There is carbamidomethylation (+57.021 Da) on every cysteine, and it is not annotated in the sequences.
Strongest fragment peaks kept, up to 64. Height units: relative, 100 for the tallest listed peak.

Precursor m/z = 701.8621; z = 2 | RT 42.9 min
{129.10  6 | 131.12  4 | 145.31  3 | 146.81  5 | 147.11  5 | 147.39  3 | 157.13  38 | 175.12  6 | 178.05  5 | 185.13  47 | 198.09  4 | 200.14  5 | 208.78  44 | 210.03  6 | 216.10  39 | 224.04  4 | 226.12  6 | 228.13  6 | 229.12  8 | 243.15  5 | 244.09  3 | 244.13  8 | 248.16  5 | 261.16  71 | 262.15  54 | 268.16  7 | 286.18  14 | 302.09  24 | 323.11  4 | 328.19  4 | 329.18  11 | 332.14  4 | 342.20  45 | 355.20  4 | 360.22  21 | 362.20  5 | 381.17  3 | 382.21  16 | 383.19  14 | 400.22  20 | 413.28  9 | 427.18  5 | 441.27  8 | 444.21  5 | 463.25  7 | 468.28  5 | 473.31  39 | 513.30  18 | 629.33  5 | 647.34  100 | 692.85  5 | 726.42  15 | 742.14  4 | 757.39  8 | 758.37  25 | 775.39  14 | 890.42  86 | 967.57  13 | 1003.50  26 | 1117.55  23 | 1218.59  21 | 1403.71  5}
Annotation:
mz,ion
147.11,y1
248.16,y2
362.20,y3
463.25,y4
647.34,y6
775.39,y7
890.42,y8
1003.50,y9
1117.55,y10
1218.59,y11
185.13,b2
286.18,b3
400.22,b4
513.30,b5
129.10,y1-H2O
629.33,y6-H2O
757.39,y7-H2O
758.37,y7-NH3
268.16,b3-H2O
382.21,b4-H2O
383.19,b4-NH3
157.13,a2
692.85,precursor-H2O^2
198.09,internal-TN-H2O
200.14,internal-NI-CO
216.10,internal-TN
226.12,internal-QP
228.13,internal-NI
229.12,internal-ID
244.09,internal-DQ
329.18,internal-LTN
444.21,internal-TNID
Ranked matches:
1) ALTNIDQPSTNTK	0.99
Formula: C58H99N17O23
Calculated monoisotopic mass: 1401.7100 Da
Error: -0.2 ppm
Cleavages seen: 10 of 12
Measured neutral mass: 1401.710 Da
Order not fixed by the main ion series: A1-L2, P8-S9

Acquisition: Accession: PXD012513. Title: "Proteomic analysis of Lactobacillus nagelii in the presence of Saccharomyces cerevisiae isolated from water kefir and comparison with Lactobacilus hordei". Experimental condition: organism: Liquorilactobacillus hordei; strain: TMW 1.1822; material: whole culture cells; treatment: none (single culture); time: 10 hour; medium: water kefir medium. The digestion used trypsin. Fragmentation: HCD; instrument: Q Exactive HF.